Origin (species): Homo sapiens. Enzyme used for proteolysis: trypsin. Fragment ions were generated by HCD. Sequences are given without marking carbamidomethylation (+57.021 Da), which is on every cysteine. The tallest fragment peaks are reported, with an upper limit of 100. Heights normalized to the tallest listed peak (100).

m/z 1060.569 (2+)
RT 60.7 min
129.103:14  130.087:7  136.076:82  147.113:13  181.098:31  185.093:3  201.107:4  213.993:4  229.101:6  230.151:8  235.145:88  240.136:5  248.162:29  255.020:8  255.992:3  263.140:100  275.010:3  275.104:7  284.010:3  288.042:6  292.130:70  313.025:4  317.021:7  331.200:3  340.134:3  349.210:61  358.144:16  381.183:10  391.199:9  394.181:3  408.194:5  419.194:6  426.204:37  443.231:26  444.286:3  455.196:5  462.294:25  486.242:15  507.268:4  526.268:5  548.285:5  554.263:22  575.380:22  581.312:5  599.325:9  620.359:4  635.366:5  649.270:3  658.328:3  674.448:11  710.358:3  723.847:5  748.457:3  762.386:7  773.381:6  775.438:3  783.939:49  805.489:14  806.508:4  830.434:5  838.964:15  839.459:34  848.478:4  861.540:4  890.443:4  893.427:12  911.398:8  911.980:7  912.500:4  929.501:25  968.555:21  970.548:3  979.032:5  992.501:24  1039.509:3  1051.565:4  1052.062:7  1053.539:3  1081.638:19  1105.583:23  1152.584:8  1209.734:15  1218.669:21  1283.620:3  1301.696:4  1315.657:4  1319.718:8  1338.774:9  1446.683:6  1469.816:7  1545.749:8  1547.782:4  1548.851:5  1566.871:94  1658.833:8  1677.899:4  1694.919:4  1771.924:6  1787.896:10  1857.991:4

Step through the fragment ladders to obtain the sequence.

Taking the precursor at m/z 1060.569 with its charge of 2+, we get a neutral mass of 2119.123 Da.

The y series is read from the C-terminus and starts from water plus a proton (19.018):
y1 147.113: +128.095 = K
y2 248.162: +101.049 = T
y3 349.210: +101.048 = T
y4 462.294: +113.084 = L/I
y5 575.380: +113.086 = L/I
y6 674.448: +99.068 = V
y7 805.489: +131.041 = M
y8 968.555: +163.066 = Y
y9 1081.638: +113.083 = L/I
y10 1209.734: +128.096 = K
y11 1338.774: +129.040 = E
y12 1469.816: +131.042 = M
y13 1566.871: +97.055 = P
y14 1694.919: +128.048 = Q
y15 1857.991: +163.072 = Y
Intact peptide (MH+) less the final y ion: 262.14 = a gap (could be V + Y, in either order)

b ions, from the N-terminus, starting at a proton (1.007):
b2 263.140: +262.133 = a gap (could be V + Y, in either order)
b3 426.204: +163.064 = Y
b4 554.263: +128.059 = Q
b? 911.398: +357.135 = a gap that this step does not resolve
b? 1152.584: +241.186 = a gap (could be K + L/I, in either order)
b? 1315.657: +163.073 = Y
b? 1446.683: +131.026 = M
b? 1545.749: +99.066 = V
b? 1658.833: +113.084 = L/I
b? 1771.924: +113.091 = L/I
Subtracting water and the last b ion from MH+: 330.20 = a gap that this step does not resolve

These steps get as far as (262.133 Da)YQPMEKLYMVLLTTK, leaving the gaps open. Mass does not tell L from I, so L stands for either.

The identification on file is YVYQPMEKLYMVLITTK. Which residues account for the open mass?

YV weighs 262.132, for the gap of 262.133.
Whole peptide: calculated 2119.110 Da, measured 2119.123.

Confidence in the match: confident
Fragment assignments: y1-H2O = 129.103 | y1-NH3 = 130.087 | immonium Y = 136.076 | y1 = 147.113 | internal-PM-CO = 201.107 | internal-PM = 229.101 | y2-H2O = 230.151 | a2 = 235.145 | y2 = 248.162 | b2 = 263.140 | internal-YQ = 292.130 | y3-H2O = 331.200 | internal-PME-H2O = 340.134 | y3 = 349.210 | internal-PME = 358.144 | internal-VYQ = 391.199 | internal-YMV = 394.181 | b3-H2O = 408.194 | b3 = 426.204 | y4-H2O = 444.286 | y4 = 462.294 | internal-PMEK = 486.242 | internal-LYMV = 507.268 | a4 = 526.268 | b4 = 554.263 | y5 = 575.380 | internal-PMEKL = 599.325 | b10^2 = 658.328 | y6 = 674.448 | b11^2 = 723.847 | internal-PMEKLY = 762.386 | b12^2 = 773.381 | y13^2 = 783.939 | y7 = 805.489 | y14-H2O^2 = 838.964 | y14-NH3^2 = 839.459 | b7 = 911.398 | y15^2 = 929.501 | y8 = 968.555 | y16^2 = 979.032 | parent-H2O^2 = 1051.565 | parent-NH3^2 = 1052.062 | y9 = 1081.638 | b9 = 1152.584 | y10 = 1209.734 | b10 = 1315.657 | y11 = 1338.774 | b11 = 1446.683 | y12 = 1469.816 | b12 = 1545.749 | y13-H2O = 1548.851 | y13 = 1566.871 | b13 = 1658.833 | y14-NH3 = 1677.899 | y14 = 1694.919 | b14 = 1771.924 | y15 = 1857.991